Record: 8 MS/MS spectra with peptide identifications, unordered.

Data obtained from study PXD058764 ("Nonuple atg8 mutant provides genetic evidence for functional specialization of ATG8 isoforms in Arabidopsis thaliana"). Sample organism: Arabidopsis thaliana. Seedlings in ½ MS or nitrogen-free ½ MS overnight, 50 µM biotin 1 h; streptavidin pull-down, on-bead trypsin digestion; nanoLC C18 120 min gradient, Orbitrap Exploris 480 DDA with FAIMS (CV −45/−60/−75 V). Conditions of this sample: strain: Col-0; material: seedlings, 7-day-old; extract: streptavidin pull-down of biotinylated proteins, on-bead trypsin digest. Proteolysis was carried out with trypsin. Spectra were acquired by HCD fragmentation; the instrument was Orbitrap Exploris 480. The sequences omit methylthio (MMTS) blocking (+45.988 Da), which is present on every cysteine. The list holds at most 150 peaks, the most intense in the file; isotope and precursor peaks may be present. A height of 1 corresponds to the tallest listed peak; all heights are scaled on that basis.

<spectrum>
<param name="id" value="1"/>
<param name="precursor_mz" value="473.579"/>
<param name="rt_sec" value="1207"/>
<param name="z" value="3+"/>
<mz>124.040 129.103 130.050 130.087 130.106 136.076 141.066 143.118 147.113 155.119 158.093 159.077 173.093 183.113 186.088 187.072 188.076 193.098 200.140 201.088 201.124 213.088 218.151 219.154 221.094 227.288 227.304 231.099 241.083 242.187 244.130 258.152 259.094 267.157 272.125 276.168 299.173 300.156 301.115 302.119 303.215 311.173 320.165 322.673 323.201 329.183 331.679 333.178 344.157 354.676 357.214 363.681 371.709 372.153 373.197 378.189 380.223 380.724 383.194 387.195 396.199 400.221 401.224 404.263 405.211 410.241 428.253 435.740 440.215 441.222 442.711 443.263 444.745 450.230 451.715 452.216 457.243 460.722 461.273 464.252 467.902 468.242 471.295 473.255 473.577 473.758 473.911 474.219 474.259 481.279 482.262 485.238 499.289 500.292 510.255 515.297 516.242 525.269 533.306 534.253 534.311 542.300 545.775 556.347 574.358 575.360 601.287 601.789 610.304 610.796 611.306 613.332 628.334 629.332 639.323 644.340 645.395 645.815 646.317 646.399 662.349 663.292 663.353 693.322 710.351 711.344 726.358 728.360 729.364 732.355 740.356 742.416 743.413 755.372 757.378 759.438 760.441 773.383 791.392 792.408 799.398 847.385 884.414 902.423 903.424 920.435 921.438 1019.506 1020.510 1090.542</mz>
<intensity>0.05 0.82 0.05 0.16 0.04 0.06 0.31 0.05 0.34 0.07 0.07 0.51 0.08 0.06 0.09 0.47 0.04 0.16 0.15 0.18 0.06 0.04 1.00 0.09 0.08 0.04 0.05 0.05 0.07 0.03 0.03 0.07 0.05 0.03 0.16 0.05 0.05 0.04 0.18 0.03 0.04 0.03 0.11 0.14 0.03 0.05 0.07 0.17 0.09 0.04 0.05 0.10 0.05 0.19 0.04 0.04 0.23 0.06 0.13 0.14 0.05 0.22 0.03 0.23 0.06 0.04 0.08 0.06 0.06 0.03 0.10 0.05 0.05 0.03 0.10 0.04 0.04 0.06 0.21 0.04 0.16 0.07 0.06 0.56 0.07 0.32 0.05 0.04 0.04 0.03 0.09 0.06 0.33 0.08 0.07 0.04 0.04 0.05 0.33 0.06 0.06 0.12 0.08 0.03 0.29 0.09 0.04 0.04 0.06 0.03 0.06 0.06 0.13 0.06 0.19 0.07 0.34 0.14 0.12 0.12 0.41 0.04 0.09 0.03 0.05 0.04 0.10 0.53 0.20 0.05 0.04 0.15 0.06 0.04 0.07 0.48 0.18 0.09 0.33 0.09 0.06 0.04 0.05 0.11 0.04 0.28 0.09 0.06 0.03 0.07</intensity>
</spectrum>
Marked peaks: y1 (147.113) | y2 (303.215) | y3 (404.263) | y4 (533.306) | y4^2 (267.157) | y5 (662.349) | y5^2 (331.679) | y6 (791.392) | y6^2 (396.199) | y7 (920.435) | y7^2 (460.722) | y8 (1019.506) | y8^2 (510.255) | y9 (1090.542) | y9^2 (545.775) | y11^2 (645.815) | b2 (200.140) | b3 (329.183) | b4 (400.221) | b5 (499.289) | b6 (628.334) | b7 (757.378) | y1-H2O (129.103) | y1-NH3 (130.087) | y4-H2O (515.297) | y4-H2O^2 (258.152) | y5-H2O (644.340) | y5-H2O^2 (322.673) | y6-H2O (773.383) | y6-H2O^2 (387.195) | y7-H2O (902.423) | y7-H2O^2 (451.715) | y10-H2O^2 (601.287) | b2-NH3 (183.113) | b3-H2O (311.173) | b4-NH3 (383.194) | b5-H2O (481.279) | b5-NH3 (482.262) | b6-NH3 (611.306) | b7-NH3 (740.356) | a5 (471.295) | p-NH3^3 (467.902) | p^3 (473.577) | int AEA (272.125) | int EAV (300.156) | int EETR (516.242) | y1-H2O 13C (130.106) | b4 13C (401.224) | y7-H2O^2 13C (452.216) | p-NH3^3 13C (468.242) | p^3 13C (473.911) | b5 13C (500.292) | y4 13C (534.311) | y10-H2O^2 13C (601.789) | b6 13C (629.332) | y11^2 13C (646.317) | y5 13C (663.353) | y7-H2O 13C (903.424) | y7 13C (921.438) | y8 13C (1020.510)
Sequence: KAEAVEEEETRK
Estimated probability: 0.90
Residues the ladder does not order: none

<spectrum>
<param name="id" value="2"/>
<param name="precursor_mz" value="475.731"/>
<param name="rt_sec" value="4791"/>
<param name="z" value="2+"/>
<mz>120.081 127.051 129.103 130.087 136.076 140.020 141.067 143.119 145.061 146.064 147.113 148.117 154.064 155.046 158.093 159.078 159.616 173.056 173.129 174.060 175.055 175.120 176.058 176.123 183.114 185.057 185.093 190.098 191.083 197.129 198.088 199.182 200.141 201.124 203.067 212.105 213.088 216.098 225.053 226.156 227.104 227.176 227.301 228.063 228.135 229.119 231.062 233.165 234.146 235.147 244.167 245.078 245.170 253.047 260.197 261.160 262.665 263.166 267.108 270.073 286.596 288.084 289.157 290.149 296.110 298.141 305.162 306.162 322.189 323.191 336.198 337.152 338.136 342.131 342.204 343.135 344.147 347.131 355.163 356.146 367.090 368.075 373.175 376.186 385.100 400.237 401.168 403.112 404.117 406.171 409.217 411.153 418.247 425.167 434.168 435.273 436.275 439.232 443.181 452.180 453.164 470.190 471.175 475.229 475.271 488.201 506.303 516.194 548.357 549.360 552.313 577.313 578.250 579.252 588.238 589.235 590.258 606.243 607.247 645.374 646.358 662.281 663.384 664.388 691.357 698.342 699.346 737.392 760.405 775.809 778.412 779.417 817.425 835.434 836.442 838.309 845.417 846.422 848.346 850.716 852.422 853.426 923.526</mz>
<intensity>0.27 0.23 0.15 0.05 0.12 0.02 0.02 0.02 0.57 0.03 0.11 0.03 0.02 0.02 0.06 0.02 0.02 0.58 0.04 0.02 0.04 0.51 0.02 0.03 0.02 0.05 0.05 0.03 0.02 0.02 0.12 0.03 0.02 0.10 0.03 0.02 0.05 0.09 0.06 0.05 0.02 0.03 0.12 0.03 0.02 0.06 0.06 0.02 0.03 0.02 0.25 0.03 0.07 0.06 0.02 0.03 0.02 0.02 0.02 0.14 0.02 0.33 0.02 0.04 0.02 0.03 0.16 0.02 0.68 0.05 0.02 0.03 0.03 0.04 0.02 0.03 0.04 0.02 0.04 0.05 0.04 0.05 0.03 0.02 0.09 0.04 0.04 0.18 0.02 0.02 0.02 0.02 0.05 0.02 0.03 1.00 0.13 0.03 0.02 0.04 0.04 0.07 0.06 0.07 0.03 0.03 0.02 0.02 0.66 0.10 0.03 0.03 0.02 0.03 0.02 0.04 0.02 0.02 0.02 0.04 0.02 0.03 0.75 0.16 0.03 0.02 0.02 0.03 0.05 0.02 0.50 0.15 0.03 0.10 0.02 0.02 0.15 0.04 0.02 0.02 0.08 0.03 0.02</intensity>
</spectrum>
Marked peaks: y1 (175.120) | y2 (322.189) | y3 (435.273) | y4 (548.357) | y5 (663.384) | y6 (778.412) | y7 (835.434) | b2 (173.056) | b3 (288.084) | b4 (403.112) | b5 (516.194) | y1-NH3 (158.093) | y2-NH3 (305.162) | y3-NH3 (418.247) | y5-H2O (645.374) | y5-NH3 (646.358) | y6-H2O (760.405) | y7-H2O (817.425) | y7-H2O^2 (409.217) | b2-H2O (155.046) | b3-H2O (270.073) | b4-H2O (385.100) | a2 (145.061) | a5 (488.201) | int LL-CO (199.182) | int DL-CO (201.124) | int DD-CO (203.067) | int LL (227.176) | int DL (229.119) | int DD (231.062) | int LF-CO (233.165) | int LF (261.160) | int DLL (342.204) | int DDL (344.147) | int GDDL (401.168) | Imm-F (120.081) | a2 13C (146.064) | b2 13C (174.060) | y1 13C (176.123) | y2-NH3 13C (306.162) | y2 13C (323.191) | b4 13C (404.117) | y3 13C (436.275) | y4 13C (549.360) | y5 13C (664.388) | y6 13C (779.417) | y7 13C (836.442)
Sequence: DGDDLLFR
Estimated probability: 0.99
Residues the ladder does not order: none

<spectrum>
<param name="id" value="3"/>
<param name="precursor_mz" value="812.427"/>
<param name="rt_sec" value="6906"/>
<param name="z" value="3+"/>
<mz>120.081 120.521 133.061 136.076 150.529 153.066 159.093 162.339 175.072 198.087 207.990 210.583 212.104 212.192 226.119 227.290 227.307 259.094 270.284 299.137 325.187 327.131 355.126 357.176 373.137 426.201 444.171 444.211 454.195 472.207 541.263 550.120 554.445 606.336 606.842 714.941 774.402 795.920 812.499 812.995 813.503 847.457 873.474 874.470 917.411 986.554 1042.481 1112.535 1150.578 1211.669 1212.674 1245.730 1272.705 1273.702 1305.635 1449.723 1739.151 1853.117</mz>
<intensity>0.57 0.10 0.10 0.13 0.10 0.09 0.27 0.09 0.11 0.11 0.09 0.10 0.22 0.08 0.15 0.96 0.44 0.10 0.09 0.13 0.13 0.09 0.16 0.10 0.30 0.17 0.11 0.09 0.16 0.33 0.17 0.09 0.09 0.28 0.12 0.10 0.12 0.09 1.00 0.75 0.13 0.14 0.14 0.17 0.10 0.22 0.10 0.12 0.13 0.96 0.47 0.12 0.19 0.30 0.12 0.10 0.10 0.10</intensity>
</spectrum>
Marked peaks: y6 (774.402) | y7 (873.474) | y8 (986.554) | y10 (1211.669) | y10^2 (606.336) | b2 (259.094) | b3 (373.137) | b4 (472.207) | b13 (1449.723) | b3-H2O (355.126) | b4-H2O (454.195) | a4 (444.211) | int PNL (325.187) | int DPN (327.131) | int VQE (357.176) | y10^2 13C (606.842) | y10 13C (1212.674)
Sequence: EENVVLTDPNLPQLVQELQEK
Estimated probability: 0.90
Residues the ladder does not order: V5-L11, P12-Q13, Q16-K21

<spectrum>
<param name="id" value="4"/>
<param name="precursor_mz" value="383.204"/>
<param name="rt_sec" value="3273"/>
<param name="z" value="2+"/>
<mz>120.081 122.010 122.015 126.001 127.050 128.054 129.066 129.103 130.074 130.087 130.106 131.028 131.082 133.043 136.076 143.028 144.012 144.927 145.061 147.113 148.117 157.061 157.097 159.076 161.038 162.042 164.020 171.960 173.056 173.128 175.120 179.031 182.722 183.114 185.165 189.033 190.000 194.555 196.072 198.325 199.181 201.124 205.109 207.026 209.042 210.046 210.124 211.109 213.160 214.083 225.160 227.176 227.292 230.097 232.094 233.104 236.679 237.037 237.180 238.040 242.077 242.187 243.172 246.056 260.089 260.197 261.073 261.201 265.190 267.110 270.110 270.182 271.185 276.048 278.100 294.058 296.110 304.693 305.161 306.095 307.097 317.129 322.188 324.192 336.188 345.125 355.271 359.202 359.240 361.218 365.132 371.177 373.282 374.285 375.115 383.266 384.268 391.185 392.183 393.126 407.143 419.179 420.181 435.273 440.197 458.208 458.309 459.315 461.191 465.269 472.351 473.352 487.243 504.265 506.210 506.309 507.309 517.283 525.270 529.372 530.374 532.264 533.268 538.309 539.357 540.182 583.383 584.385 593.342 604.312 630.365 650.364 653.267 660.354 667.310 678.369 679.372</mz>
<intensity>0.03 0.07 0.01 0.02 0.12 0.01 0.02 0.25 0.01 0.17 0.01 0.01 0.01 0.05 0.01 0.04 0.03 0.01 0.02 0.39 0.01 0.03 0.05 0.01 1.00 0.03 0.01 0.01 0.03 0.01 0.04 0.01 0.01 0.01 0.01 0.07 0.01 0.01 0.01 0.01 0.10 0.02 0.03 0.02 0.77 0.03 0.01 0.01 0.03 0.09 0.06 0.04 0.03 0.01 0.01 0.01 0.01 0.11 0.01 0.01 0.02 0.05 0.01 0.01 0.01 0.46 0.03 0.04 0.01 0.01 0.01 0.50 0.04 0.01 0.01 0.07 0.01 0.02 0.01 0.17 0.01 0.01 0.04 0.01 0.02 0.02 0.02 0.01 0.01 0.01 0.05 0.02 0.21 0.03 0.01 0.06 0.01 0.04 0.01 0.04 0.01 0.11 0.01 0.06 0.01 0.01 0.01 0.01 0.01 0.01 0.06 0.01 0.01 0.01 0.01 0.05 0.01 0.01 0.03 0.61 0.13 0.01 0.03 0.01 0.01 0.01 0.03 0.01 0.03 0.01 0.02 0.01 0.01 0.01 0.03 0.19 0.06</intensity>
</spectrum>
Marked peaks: y1 (147.113) | y2 (260.197) | y3 (373.282) | y4 (472.351) | y4^2 (236.679) | y5 (529.372) | y5^2 (265.190) | y6 (678.369) | b2 (237.037) | b3 (294.058) | b4 (393.126) | b5 (506.210) | y1-H2O (129.103) | y1-NH3 (130.087) | y2-H2O (242.187) | y2-NH3 (243.172) | y3-H2O (355.271) | b3-H2O (276.048) | b4-H2O (375.115) | a2 (209.042) | a4 (365.132) | int GV (157.097) | int CG-CO (179.031) | int VI-CO (185.165) | int II-CO (199.181) | int CG (207.026) | int VI (213.160) | int II (227.176) | int GVI (270.182) | int CGV (306.095) | int GVII (383.266) | int CGVI (419.179) | y1-H2O 13C (130.106) | y1 13C (148.117) | a2 13C (210.046) | y4^2 13C (237.180) | b2 13C (238.040) | y2 13C (261.201) | int GVI 13C (271.185) | int CGV 13C (307.097) | y3 13C (374.285) | int GVII 13C (384.268) | int CGVI 13C (420.181) | y4 13C (473.352) | y5 13C (530.374) | y6 13C (679.372)
Sequence: SCGVIIK
Estimated probability: 0.99
Residues the ladder does not order: none

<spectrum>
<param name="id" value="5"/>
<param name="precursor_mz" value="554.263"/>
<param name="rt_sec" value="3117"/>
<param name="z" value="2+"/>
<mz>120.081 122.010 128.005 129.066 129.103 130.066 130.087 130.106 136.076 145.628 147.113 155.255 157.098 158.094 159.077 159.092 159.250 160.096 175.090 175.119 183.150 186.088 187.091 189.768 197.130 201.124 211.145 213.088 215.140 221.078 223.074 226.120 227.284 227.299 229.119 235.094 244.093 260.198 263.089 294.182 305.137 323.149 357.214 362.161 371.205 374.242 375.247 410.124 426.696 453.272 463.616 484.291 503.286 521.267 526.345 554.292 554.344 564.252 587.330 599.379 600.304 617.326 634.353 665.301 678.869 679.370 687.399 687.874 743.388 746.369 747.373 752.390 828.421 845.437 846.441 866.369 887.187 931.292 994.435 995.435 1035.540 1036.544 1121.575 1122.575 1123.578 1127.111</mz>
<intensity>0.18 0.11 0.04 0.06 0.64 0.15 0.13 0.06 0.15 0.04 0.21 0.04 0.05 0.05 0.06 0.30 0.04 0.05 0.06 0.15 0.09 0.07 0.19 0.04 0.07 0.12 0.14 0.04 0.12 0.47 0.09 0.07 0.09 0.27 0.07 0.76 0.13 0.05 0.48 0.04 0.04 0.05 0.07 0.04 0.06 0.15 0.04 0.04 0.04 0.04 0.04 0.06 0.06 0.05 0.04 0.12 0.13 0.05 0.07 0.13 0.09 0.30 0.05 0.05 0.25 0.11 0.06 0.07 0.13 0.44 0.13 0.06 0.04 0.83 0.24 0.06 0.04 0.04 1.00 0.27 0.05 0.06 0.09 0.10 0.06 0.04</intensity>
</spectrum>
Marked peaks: y1 (147.113) | y2 (260.198) | y3 (374.242) | y4 (503.286) | y5 (617.326) | y6 (746.369) | y7 (845.437) | y8 (994.435) | b2 (263.089) | b3 (362.161) | y1-H2O (129.103) | y1-NH3 (130.087) | y3-NH3 (357.214) | y5-NH3 (600.304) | a2 (235.094) | int VE-CO (201.124) | int VE (229.119) | int EN (244.093) | y1-H2O 13C (130.106) | y3 13C (375.247) | y6 13C (747.373) | y7 13C (846.441) | y8 13C (995.435)
Sequence: ICVENENLK
Estimated probability: 0.99
Residues the ladder does not order: none

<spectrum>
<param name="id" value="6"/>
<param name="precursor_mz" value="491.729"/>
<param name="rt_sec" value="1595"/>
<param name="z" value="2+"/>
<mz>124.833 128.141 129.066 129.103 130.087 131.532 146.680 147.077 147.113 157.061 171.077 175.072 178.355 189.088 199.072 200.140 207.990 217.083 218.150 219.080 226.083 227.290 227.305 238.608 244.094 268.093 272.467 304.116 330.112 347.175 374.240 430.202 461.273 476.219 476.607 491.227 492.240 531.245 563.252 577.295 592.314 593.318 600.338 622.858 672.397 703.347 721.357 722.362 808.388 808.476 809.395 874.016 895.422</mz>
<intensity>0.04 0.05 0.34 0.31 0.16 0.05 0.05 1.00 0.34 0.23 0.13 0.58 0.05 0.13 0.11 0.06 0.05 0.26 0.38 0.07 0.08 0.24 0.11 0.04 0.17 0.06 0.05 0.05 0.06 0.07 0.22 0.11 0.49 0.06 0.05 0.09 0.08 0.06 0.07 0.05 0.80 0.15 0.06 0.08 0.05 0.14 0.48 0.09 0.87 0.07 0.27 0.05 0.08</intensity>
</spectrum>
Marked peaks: y1 (147.113) | y2 (218.150) | y4 (374.240) | y5 (461.273) | y6 (592.314) | y7 (721.357) | y8 (808.388) | y9 (895.422) | b2 (175.072) | y1-H2O (129.103) | y1-NH3 (130.087) | y2-H2O (200.140) | y7-H2O (703.347) | b2-H2O (157.061) | b3-H2O (244.094) | a2 (147.077) | int SE-CO (189.088) | int SE-H2O (199.072) | int SE (217.083) | int MS (219.080) | int SSE (304.116) | y6 13C (593.318) | y7 13C (722.362) | y8 13C (809.395)
Sequence: SSSEMSGVAK
Estimated probability: 0.99
Residues the ladder does not order: G7-V8

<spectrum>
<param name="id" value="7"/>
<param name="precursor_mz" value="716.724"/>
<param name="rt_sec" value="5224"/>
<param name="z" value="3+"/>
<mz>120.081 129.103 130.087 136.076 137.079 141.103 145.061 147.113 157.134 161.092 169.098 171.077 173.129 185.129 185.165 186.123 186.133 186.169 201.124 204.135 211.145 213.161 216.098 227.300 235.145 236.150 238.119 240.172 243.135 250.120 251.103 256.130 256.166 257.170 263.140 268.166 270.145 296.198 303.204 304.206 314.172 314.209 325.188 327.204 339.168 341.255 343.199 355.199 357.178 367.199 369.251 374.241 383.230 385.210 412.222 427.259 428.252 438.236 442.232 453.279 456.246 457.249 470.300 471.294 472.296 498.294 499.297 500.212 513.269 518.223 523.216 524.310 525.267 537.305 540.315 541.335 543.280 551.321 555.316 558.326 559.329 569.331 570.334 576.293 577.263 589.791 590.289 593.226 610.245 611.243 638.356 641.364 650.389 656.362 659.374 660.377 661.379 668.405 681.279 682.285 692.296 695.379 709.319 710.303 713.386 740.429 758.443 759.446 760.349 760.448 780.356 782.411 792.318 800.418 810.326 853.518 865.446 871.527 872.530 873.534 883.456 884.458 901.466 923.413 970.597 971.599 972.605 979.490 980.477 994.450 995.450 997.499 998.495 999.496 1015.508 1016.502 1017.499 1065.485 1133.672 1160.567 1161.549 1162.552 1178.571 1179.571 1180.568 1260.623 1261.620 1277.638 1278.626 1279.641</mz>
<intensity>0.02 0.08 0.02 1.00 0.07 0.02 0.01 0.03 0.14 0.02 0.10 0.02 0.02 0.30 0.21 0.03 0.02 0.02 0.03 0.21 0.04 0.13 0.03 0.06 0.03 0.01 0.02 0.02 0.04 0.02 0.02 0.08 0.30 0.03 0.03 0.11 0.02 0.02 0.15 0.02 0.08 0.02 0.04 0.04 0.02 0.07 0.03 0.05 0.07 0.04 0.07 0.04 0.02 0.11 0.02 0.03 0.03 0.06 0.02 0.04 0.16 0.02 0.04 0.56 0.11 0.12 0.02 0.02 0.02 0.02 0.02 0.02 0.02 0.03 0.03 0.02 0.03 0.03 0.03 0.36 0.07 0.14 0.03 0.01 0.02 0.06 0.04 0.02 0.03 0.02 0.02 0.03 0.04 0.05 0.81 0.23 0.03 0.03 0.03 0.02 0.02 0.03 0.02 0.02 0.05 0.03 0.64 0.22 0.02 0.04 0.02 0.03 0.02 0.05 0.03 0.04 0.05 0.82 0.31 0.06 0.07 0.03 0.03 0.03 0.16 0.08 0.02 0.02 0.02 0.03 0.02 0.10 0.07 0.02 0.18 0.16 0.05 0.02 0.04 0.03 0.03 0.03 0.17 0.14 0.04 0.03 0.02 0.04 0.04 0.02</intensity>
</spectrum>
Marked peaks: y1 (147.113) | y2 (204.135) | y3 (303.204) | y4 (374.241) | y5 (471.294) | y6 (558.326) | y7 (659.374) | y8 (758.443) | y9 (871.527) | y10 (970.597) | b2 (185.129) | b3 (256.166) | b4 (369.251) | b5 (498.294) | b6 (569.331) | b7 (656.362) | b8 (713.386) | b9 (800.418) | b10 (901.466) | b11 (1015.508) | b12 (1178.571) | b13 (1277.638) | y1-H2O (129.103) | y1-NH3 (130.087) | y2-H2O (186.123) | y6-H2O (540.315) | y7-H2O (641.364) | y8-H2O (740.429) | y9-H2O (853.518) | y9-H2O^2 (427.259) | b6-H2O (551.321) | b7-H2O (638.356) | b8-H2O (695.379) | b9-H2O (782.411) | b10-H2O (883.456) | b11-H2O (997.499) | b12-H2O (1160.567) | b12-NH3 (1161.549) | b13-NH3 (1260.623) | a2 (157.134) | a4 (341.255) | a5 (470.300) | a6 (541.335) | int PA-CO (141.103) | int SG (145.061) | int PA (169.098) | int VT-CO (173.129) | int VL-CO (185.165) | int VT (201.124) | int VL (213.161) | int TN (216.098) | int YV-CO (235.145) | int SPA-H2O (238.119) | int LE (243.135) | int SPA (256.130) | int YV (263.140) | int PAV (268.166) | int LVT-H2O (296.198) | int ALE (314.172) | int LVT (314.209) | int PAVG (325.188) | int SPAV (355.199) | int TSPA (357.178) | int AALE (385.210) | Imm-Y (136.076) | Imm-Y 13C (137.079) | b2 13C (186.133) | int VL-CO 13C (186.169) | b3 13C (257.170) | y3 13C (304.206) | y5 13C (472.296) | b5 13C (499.297) | y6 13C (559.329) | b6 13C (570.334) | y7 13C (660.377) | y7 13C2 (661.379) | y8 13C (759.446) | y8 13C2 (760.448) | y9 13C (872.530) | y9 13C2 (873.534) | b10-H2O 13C (884.458) | y10 13C (971.599) | y10 13C2 (972.605) | b11-H2O 13C (998.495) | b11-H2O 13C2 (999.496) | b12-NH3 13C (1162.552) | b12 13C (1179.571) | b12 13C2 (1180.568) | b13-NH3 13C (1261.620)
Sequence: LAALEASGSTNYVLVTSPAVGK
Estimated probability: 0.99
Residues the ladder does not order: L1-A2

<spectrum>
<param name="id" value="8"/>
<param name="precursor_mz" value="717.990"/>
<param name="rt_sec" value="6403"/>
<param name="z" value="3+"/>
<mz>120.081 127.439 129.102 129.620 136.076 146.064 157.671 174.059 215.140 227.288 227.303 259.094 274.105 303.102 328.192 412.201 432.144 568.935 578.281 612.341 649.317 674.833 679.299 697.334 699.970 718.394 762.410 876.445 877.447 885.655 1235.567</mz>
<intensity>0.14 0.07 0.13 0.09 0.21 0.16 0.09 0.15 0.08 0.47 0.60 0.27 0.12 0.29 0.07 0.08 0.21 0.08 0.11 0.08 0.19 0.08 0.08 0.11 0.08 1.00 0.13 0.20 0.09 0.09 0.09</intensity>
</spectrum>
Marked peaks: y5 (578.281) | y6 (649.317) | y8 (876.445) | y11 (1235.567) | b1 (174.059) | b2 (303.102) | b3 (432.144) | y1-H2O (129.102) | a1 (146.064) | int TDG (274.105) | y8 13C (877.447)
Sequence: (+42.01)-MEEITDGVNNMNLATDSQK
Estimated probability: 0.90
Residues the ladder does not order: I4-V8, N9-M11, N12-L13, T15-K19